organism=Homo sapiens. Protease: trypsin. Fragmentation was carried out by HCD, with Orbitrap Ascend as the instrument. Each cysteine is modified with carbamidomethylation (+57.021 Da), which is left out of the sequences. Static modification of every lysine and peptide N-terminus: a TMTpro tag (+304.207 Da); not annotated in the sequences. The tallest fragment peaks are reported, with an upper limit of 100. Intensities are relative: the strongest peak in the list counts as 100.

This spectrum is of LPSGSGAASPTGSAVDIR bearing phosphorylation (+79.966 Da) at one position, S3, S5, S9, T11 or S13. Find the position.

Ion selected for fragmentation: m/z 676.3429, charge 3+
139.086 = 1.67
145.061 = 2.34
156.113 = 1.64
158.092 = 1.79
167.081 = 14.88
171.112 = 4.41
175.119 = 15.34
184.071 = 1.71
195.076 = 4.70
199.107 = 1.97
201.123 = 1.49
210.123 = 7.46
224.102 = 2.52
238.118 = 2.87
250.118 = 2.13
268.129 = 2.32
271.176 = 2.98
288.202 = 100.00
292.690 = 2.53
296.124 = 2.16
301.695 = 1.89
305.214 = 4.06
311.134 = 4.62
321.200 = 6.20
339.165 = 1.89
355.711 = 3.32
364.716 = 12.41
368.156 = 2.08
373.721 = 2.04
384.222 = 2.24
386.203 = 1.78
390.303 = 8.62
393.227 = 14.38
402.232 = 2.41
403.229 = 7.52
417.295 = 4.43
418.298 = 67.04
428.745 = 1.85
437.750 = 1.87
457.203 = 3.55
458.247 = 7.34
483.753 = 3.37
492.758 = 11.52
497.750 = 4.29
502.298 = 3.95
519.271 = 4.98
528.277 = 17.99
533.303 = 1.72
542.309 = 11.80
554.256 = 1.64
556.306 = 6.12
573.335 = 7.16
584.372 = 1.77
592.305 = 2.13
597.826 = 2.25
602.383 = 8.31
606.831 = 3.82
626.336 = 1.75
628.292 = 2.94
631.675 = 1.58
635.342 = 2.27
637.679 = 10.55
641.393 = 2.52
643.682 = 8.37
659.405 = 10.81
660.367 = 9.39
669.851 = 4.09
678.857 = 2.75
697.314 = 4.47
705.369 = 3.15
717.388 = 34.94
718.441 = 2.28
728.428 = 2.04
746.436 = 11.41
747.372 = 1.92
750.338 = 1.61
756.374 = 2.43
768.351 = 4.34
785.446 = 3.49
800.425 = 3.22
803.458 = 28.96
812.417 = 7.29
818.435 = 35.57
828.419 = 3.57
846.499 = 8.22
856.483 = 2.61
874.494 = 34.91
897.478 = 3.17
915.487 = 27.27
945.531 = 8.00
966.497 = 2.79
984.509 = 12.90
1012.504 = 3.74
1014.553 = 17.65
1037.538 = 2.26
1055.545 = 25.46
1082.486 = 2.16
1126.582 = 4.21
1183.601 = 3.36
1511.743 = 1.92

With the modification at S9, the peptide reads LPSGSGAAS(ph)PTGSAVDIR. Agreement with y9++ at 458.247, y8 at 818.435 and y9 at 915.487 is found for S9 but not for T11. Checked against b5 at 746.436, b6 at 803.458 and b7 at 874.494: S9 fits, no fit for S5. The fragment evidence, y7 at 717.388, y8 at 818.435 and y9 at 915.487, agrees with S9 but not with S13.

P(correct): 99%
Labelled peaks:
  145.061 int. SG
  158.092 y1-NH3
  171.112 int. AV
  175.119 y1
  199.107 int. PT
  271.176 y2-NH3
  288.202 y2
  305.214 whole tag
  386.203 y3-NH3
  390.303 a1
  403.229 y3
  418.298 b1
  457.203 int. PSGSGA
  458.247 y9++
  492.758 y10-H3PO4++
  502.298 y4
  528.277 y11-H3PO4++
  556.306 y5-NH3
  573.335 y5
  584.372 b3-H2O
  592.305 y13-H3PO4++
  602.383 b3
  641.393 b4-H2O
  643.682 precursor-H3PO4+++
  659.405 b4
  660.367 y6
  717.388 y7
  718.441 a5
  728.428 b5-H2O
  746.436 b5
  756.374 y17-H3PO4++
  785.446 b6-H2O
  800.425 y8-H2O
  803.458 b6
  818.435 y8
  846.499 a7
  856.483 b7-H2O
  874.494 b7
  897.478 y9-H2O
  915.487 y9
  945.531 b8
  984.509 y10-H3PO4
  1014.553 b9-H3PO4
  1055.545 y11-H3PO4
  1082.486 y10
  1126.582 y12-H3PO4
  1183.601 y13-H3PO4
  1511.743 y17-H3PO4